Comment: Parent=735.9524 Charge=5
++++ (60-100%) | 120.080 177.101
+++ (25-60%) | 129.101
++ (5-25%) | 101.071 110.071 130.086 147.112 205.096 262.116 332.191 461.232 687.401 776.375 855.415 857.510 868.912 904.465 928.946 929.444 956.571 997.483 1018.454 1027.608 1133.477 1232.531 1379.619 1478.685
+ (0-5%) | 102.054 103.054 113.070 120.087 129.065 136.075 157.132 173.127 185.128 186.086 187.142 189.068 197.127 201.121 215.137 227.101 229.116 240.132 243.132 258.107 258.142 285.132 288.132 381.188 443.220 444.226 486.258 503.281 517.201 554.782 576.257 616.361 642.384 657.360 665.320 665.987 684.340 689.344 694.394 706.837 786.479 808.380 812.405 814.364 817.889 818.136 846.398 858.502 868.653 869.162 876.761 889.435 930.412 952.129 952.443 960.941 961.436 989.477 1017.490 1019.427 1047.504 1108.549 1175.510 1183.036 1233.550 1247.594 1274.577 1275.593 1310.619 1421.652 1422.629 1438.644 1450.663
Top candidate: GFGFIERENGDDVFVHFSAIQSDGFKSLDEGQK
How sure: 90%
Chemical formula: C164H239N43O54
Precursor mass error: -0.6 ppm
Explained intensity: 65%
Protein: Cold shock protein CspC (cspC, P39158)
Residues: 14-46
Order not fixed by the main ion series: G1-F2, F4-V15, S18-Q21, S22-D23, G24-F25, G31-Q32
Interpreted peaks:
- 101.071: Q immonium
- 102.054: E immonium
- 110.071: H immonium
- 120.080: F immonium
- 129.101: y1-H2O
- 130.086: y1-NH3
- 147.112: y1
- 157.132: internal AI-CO
- 173.127: internal SL-CO
- 177.101: a2
- 185.128: internal AI
- 186.086: internal GQ
- 201.121: internal SL
- 205.096: b2
- 215.137: internal IE-CO
- 229.116: internal LD
- 243.132: internal IE
- 258.142: y2-NH3
- 262.116: b3
- 285.132: internal HF
- 332.191: y3
- 443.220: y4-H2O
- 444.226: y8-NH3²⁺
- 461.232: y4
- 554.782: y10²⁺
- 576.257: y5
- 665.320: y18³⁺
- 689.344: y6
- 776.375: y7
- 846.398: y16-H2O²⁺
- 855.415: y16²⁺
- 904.465: y8
- 928.946: y17²⁺
- 929.444: y17²⁺ M+1
- 997.483: y18²⁺
- 1018.454: b18-H2O²⁺
- 1108.549: y10
- 1275.593: b23-H2O²⁺
- 1310.619: y12
- 1421.652: y13-NH3
- 1450.663: b26²⁺

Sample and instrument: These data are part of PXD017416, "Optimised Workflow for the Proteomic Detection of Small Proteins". Taxonomy: Bacillus subtilis subsp. subtilis str. 168. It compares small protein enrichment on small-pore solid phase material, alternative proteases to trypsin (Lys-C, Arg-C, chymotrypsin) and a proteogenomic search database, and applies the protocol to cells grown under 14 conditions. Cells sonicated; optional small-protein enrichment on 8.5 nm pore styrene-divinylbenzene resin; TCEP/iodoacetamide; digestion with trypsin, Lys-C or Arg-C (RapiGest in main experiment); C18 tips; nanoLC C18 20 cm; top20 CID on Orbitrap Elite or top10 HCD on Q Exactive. Sample conditions: strain: 168 trp+; material: cells (intracellular proteins); extract: Lys-C digest; method: Q Exactive, HCD. The protease used was trypsin. MS2 fragmentation method: HCD.